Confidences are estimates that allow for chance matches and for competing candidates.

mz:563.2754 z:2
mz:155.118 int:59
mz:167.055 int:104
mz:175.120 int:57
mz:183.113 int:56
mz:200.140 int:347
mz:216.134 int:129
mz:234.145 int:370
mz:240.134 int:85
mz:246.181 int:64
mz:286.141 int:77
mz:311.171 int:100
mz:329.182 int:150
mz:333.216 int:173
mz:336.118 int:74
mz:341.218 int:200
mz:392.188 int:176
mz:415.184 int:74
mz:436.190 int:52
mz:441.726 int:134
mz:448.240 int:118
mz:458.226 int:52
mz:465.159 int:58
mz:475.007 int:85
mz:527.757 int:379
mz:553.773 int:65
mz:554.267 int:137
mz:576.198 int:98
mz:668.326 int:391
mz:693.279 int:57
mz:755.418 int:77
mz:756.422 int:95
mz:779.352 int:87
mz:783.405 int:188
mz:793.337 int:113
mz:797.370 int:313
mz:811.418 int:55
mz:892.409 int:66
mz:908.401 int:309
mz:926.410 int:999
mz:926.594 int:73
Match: AKEEGYDVSK (near certain)
Elemental formula: C48H76N12O19
Theoretical neutral mass: 1124.5350 Da
Precursor mass error: +1.1 ppm
Explained intensity: 70%
Bond coverage: 7 of 9
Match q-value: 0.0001
Order not shown by the fragments: G5-Y6, S9-K10
Ions assigned: 183.113 b2-NH3 | 200.140 b2 | 216.134 y2-H2O | 234.145 y2 | 311.171 b3-H2O | 329.182 b3 | 333.216 y3 | 336.118 internal GYD | 448.240 y4 | 458.226 b4 | 465.159 internal EGYD | 527.757 y9++ | 554.267 prec-H2O++ | 668.326 y6 | 779.352 y7-H2O | 793.337 b7 | 797.370 y7 | 892.409 b8 | 908.401 y8-H2O | 926.410 y8

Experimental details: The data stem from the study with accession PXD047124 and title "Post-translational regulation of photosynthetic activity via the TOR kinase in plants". The sample derives from Nicotiana benthamiana. Sample details: material: leaf; treatment: biotin labelling; extract: streptavidin enrichment of biotinylated proteins. The sample was digested using trypsin. The fragmentation method was HCD, and the measurements were made on Q Exactive.